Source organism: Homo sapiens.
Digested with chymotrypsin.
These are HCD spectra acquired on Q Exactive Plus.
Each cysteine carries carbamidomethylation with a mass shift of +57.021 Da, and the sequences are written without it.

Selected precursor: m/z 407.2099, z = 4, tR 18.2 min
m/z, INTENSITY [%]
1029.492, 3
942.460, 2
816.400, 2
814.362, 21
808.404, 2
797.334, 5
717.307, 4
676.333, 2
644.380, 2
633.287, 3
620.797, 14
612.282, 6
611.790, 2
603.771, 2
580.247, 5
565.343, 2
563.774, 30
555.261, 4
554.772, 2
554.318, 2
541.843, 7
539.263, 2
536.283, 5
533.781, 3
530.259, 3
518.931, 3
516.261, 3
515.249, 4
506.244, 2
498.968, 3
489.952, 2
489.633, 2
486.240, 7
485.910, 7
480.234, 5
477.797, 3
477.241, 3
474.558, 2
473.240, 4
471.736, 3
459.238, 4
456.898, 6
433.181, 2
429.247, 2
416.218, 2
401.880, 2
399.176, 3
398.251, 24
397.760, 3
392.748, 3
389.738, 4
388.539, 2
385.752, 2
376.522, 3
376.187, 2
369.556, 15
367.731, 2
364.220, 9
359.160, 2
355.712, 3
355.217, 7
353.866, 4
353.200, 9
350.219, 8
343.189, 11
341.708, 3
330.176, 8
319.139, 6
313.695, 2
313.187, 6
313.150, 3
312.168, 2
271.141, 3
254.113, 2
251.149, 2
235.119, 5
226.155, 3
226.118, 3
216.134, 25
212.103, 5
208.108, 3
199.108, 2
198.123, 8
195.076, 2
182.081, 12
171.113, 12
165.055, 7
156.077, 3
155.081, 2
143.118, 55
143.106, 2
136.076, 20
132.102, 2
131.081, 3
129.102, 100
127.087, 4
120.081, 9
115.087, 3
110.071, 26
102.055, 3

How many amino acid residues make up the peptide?
14 residues long.

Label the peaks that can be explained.
y(1) +Y: 182.081
y(2) +H: 319.139
y(3) +N: 433.181
y(4) +F: 580.247
y(5) +H: 717.307
y(5)^2: 359.160
y(6) +P: 814.362
y(7) +K: 942.460
y(7)^2: 471.736
y(8) +S: 1029.492
y(8)^2: 515.249
y(9)^2 +P: 563.774
y(9)^3: 376.187
y(10)^2 +N: 620.797
y(11)^3 +K: 456.898
y(12)^3 +S: 485.910
y(13)^3 +V: 518.931
b(2) +AV: 171.113
y(6)-17: 797.334
y(6)-17^2: 399.176
y(8)-18^2: 506.244
y(9)-18^2: 554.772
y(9)-17^2: 555.261
y(10)-18^2: 611.790
y(10)-17^2: 612.282
y(11)-17^2: 676.333
a(2): 143.118
internal SK-18: 198.123
internal NP: 212.103
internal SK: 216.134
internal KP: 226.155
internal PH: 235.119
internal SKN-18: 312.168
internal PSK: 313.187
internal SKN: 330.176
internal VSKN: 429.247
internal PHFNH: 633.287
Imm-H: 110.071
Imm-F: 120.081
Imm-Y: 136.076
y(9)^3+i: 376.522
y(12)^3+i: 486.240

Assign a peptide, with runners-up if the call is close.
AVSKNPSKPHFNHY
Confidence: firm

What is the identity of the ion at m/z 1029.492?
The peak at m/z 1029.492 is y(8): the last 8 residues (SKPHFNHY), charge 1+.

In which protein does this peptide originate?
Exportin-2 (CSE1L, P55060), residues 604 to 617.

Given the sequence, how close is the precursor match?
Calculated m/z: 407.2100; error: -0.3 ppm.

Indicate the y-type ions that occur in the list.
y1, y2, y3, y4, y5, y6, y7, y8, y9, y10, y11, y12 and y13.